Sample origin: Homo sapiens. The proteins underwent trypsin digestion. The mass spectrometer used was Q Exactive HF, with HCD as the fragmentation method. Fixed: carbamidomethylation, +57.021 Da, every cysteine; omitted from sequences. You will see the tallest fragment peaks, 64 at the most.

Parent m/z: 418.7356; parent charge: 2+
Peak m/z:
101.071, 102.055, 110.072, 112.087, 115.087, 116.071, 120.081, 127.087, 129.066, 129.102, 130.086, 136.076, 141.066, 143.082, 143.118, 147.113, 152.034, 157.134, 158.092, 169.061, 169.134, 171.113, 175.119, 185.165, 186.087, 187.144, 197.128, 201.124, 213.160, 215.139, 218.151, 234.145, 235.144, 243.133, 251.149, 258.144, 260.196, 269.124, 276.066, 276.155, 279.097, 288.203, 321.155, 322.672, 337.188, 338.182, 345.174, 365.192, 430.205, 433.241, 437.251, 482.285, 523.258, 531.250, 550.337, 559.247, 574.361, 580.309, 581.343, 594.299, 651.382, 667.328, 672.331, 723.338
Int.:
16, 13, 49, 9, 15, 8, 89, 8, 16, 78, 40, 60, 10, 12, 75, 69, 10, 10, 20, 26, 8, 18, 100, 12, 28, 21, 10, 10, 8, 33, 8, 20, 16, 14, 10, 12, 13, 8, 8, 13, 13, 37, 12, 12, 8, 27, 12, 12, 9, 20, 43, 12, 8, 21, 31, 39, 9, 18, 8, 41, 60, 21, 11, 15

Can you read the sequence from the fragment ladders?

In neutral form, the 2+ precursor at m/z 418.7356 has a mass of 835.457 Da.

y ladder, read from the C-terminal end, beginning with water plus a proton (19.018):
y1 175.119: +156.101 = R
y2 338.182: +163.063 = Y
y3 437.251: +99.069 = V
y4 550.337: +113.086 = L/I
y5 651.382: +101.045 = T
Last y -> MH+ (whole peptide): 185.08 = perhaps A + N, or G + Q (order unknown)

Putting the steps together: [185.08]TLVYR. This is not a full sequence. Any L could be I.

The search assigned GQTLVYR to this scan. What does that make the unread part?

GQ weighs 185.080, for the gap of 185.08.
Whole peptide: calculated 835.455 Da, measured 835.457.

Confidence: 99%
Annotated peaks: y(1) (175.12) | y(2) (338.18) | y(3) (437.25) | y(4) (550.34) | y(5) (651.38) | b(2) (186.09) | y(2)-NH3 (321.16) | b(2)-NH3 (169.06) | b(3)-H2O (269.12) | a(2) (158.09) | immonium Q (101.07) | immonium R-NH3 (112.09) | immonium Y (136.08)
Probably mixed in: ASRDEIFAQSK (3+, m/z 417.88): y(1) (147.11) | y(2) (234.15) | b(4) (430.21) | y(4) (433.24) | b(5) (559.25) | y(5) (580.31) | b(6) (672.33)